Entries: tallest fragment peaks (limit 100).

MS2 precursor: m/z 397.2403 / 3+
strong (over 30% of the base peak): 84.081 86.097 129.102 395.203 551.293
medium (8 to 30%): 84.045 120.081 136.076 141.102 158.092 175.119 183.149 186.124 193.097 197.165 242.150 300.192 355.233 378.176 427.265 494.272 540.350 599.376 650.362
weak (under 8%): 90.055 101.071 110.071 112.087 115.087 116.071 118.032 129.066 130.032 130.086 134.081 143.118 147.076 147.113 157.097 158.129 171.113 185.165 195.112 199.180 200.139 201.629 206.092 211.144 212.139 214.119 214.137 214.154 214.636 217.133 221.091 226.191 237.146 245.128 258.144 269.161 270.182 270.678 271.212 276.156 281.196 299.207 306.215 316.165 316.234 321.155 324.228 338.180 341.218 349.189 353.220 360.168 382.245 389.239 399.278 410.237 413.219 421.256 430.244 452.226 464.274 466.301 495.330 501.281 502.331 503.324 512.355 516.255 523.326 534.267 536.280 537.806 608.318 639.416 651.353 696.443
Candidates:
* K(cam)LQLVGVGYR, probability 35%
* (cam)-KLQLVGVGYR, probability 30%
Precursor neutral mass: 1188.699 Da
Labelled peaks for the leading candidate:
m/z 84.045: immonium Q-17
m/z 86.097: immonium L/I
m/z 101.071: immonium Q
m/z 112.087: immonium R-17
m/z 129.102: internal VG-28
m/z 136.076: immonium Y
m/z 141.102: b2-18^2
m/z 157.097: internal VG
m/z 158.092: y1-17
m/z 158.129: a1
m/z 175.119: y1
m/z 193.097: internal GY-28
m/z 214.119: internal GVG
m/z 214.137: b3^2
m/z 214.154: internal LQ-28
m/z 221.091: internal GY
m/z 242.150: internal LQ
m/z 270.182: internal LVG
m/z 270.678: b4^2
m/z 271.212: a2
m/z 281.196: b2-18
m/z 299.207: b2
m/z 321.155: y2-17
m/z 338.180: y2
m/z 341.218: internal QLV
m/z 355.233: internal LQL
m/z 378.176: y3-17
m/z 395.203: y3
m/z 410.237: b3-17
m/z 427.265: b3
m/z 494.272: y4
m/z 512.355: a4
m/z 523.326: b4-17
m/z 534.267: y5-17
m/z 540.350: b4
m/z 551.293: y5
m/z 639.416: b5
m/z 650.362: y6
m/z 696.443: b6

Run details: Sample conditions: method: data-dependent acquisition. Cleaved with trypsin. Tandem mass spectra were obtained by HCD.